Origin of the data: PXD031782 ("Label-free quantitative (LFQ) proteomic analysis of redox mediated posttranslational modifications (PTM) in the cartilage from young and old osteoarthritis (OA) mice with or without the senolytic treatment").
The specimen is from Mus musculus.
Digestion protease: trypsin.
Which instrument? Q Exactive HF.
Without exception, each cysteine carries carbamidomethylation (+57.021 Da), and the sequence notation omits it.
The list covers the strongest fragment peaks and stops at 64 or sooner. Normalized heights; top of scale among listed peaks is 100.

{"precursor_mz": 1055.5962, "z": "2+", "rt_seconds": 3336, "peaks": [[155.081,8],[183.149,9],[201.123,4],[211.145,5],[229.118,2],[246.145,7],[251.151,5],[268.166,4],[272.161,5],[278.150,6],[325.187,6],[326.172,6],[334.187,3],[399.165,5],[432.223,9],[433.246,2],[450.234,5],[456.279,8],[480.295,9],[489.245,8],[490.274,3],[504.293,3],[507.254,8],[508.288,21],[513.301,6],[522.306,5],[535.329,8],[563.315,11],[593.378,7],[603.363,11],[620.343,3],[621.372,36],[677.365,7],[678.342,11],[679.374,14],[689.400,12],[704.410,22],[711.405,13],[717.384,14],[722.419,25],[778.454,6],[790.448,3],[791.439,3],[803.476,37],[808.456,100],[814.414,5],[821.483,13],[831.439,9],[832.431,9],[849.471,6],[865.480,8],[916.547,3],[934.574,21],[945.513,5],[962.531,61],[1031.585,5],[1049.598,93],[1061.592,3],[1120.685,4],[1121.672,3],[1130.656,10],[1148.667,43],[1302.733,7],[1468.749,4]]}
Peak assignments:
246.145,y2+
456.279,y4+
513.301,y5+
711.405,y7+
808.456,y8+
865.480,y9+
962.531,y10+
1061.592,y11+
201.123,b2+
272.161,b3+
508.288,b5+
621.372,b6+
722.419,b7+
821.483,b8+
934.574,b9+
1049.598,b10+
1148.667,b11+
1302.733,b13+
229.118,y2-NH3+
790.448,y8-H2O+
945.513,y10-NH3+
490.274,b5-H2O+
603.363,b6-H2O+
704.410,b7-H2O+
803.476,b8-H2O+
1031.585,b10-H2O+
1130.656,b11-H2O+
480.295,a5+
593.378,a6+
155.081,int(PG)
183.149,int(PI-CO)
211.145,int(PI)
251.151,int(HL)
268.166,int(GPI)
325.187,int(PIN)
450.234,int(PGPPT)
507.254,int(PGPPTG)
563.315,int(PPTGPI)
Hits: {"TVAVHLTVLDVPGPPTGPINI": "high, 99%"}
Formula: C97H160N24O28 | Theoretical neutral mass: 2109.1834 Da | Protein's organism: Mus musculus | Cleavage: one end was not made by the enzyme | Residues whose order the peaks leave open: T1-V2, V4-H5, P15-T16, P18-I19, N20-I21